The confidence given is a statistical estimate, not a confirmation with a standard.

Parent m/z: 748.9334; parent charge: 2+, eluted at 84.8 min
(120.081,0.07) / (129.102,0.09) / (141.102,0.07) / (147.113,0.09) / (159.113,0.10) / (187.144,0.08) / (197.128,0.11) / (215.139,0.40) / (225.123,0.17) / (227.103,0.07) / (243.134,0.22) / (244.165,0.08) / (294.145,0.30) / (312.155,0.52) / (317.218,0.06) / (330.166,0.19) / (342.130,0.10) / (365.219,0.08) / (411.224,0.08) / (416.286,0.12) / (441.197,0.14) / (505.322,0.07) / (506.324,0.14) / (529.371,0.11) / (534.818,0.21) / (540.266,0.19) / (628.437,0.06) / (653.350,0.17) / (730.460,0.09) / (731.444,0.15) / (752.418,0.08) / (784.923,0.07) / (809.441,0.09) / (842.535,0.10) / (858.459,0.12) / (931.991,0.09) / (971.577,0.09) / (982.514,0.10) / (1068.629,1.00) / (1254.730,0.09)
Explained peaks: 129.102 y1-H2O, 147.113 y1, 197.128 int(VP), 215.139 a2, 225.123 b2-H2O, 227.103 int(PE), 243.134 b2, 312.155 b3-H2O, 317.218 y3, 330.166 b3, 342.130 int(PED), 411.224 b4-H2O, 416.286 y4, 441.197 int(VPED), 529.371 y5, 534.818 y10++, 540.266 int(PEDVV), 628.437 y6, 653.350 int(PEDVVI), 842.535 y8, 971.577 y9, 1068.629 y10, 1254.730 y12
ID: ELSVPEDVVIVGIK (prob. 50%); else ELSVPEDVVIVGLK (prob. 50%)
Mass alone cannot separate the I and L versions.
Neutral mass: 1495.852 Da

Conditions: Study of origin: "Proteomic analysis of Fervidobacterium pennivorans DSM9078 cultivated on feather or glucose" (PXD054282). Source organism: Fervidobacterium pennivorans DSM 9078. Recorded for this sample: strain: DSM 9078; genome: CP003260. The proteins had been digested by trypsin. Instrument for these spectra: Orbitrap Exploris 480.